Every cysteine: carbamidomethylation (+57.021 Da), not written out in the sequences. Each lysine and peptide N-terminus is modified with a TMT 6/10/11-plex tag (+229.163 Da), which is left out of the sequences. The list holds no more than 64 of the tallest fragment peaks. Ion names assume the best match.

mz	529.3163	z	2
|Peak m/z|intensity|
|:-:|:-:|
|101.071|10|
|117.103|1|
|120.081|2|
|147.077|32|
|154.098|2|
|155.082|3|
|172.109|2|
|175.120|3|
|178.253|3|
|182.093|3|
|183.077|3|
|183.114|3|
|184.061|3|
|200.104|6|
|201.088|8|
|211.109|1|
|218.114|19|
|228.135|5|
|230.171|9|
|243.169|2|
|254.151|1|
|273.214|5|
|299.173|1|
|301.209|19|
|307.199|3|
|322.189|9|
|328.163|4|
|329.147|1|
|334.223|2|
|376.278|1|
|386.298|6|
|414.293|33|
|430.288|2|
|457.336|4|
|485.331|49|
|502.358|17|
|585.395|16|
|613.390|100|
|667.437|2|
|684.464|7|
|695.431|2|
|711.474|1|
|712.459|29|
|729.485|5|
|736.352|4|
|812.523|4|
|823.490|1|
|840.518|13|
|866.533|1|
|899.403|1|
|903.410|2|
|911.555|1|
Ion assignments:
y(1): 147.077
y(2): 218.114
b(1): 301.209
b(2): 414.293
b(3): 485.331
b(4): 613.390
b(5): 712.459
b(6): 840.518
b(7): 911.555
y(2)-H2O: 200.104
y(2)-NH3: 201.088
y(3)-H2O: 328.163
y(3)-NH3: 329.147
b(5)-NH3: 695.431
b(6)-NH3: 823.490
a(1): 273.214
a(2): 386.298
a(3): 457.336
a(4): 585.395
a(5): 684.464
a(6): 812.523
internal-QV: 228.135
internal-AQV: 299.173
Q immonium: 101.071
intact tag: 230.171
Rank 1: AIAQVQAQ, probability 99%
Formula: C43[13C]4H81N12[15N]O14
Calculated mass: 1056.6130 Da
Mass error: +4.7 ppm
Source protein: ATP synthase subunit b (atpF, Q24MN7)
Residues: 119-126
Protein's organism: Desulfitobacterium hafniense
Observed mass: 1056.618 Da
Peptide ends: one end was not made by the enzyme
Order not shown by the fragments: none

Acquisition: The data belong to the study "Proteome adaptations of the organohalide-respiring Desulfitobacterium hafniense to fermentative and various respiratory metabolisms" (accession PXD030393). Taxon: Desulfitobacterium hafniense DCB-2. The digest was prepared with trypsin. The measurements used Orbitrap Fusion Lumos as the mass spectrometer and HCD for fragmentation.